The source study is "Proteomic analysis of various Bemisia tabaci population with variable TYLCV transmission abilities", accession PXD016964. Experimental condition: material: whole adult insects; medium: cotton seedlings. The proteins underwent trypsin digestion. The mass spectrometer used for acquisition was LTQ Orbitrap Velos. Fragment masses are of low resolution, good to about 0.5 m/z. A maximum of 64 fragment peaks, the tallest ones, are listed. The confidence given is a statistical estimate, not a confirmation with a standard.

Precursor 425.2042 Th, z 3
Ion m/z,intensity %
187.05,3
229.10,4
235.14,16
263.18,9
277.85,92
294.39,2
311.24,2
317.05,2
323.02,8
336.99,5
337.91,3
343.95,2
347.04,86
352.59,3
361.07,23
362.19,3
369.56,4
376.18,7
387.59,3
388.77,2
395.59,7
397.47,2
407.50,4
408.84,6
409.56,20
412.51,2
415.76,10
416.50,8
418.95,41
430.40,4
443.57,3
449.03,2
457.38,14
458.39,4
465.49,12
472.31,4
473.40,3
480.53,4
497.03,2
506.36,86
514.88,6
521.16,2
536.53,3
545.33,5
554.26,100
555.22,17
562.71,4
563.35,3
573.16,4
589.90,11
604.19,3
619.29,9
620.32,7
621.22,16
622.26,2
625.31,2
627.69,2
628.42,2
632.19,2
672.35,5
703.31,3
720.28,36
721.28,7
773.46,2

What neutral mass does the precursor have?
1272.591 Da [(m/z − 1.00728) × 3].

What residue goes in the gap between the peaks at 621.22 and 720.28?
A residue mass of 99.07, that of valine (V), matches the observed gap of 99.06.

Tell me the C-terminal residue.
The residue is lysine (K).

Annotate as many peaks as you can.
| m/z | ion |
|---|---|
| 235.14 | a2 |
| 263.18 | b2 |
| 277.85 | y4++ |
| 361.07 | b6++ |
| 409.56 | b7++ |
| 457.38 | y3 |
| 458.39 | y3 isotope |
| 506.36 | y8++ or b4 |
| 554.26 | y4 |
| 555.22 | y4 isotope |
| 621.22 | b5 |
| 622.26 | b5 isotope |
| 720.28 | b6 |
| 721.28 | b6 isotope |

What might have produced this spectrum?
1. C[Methylthio]LDKDVPYFK | 99%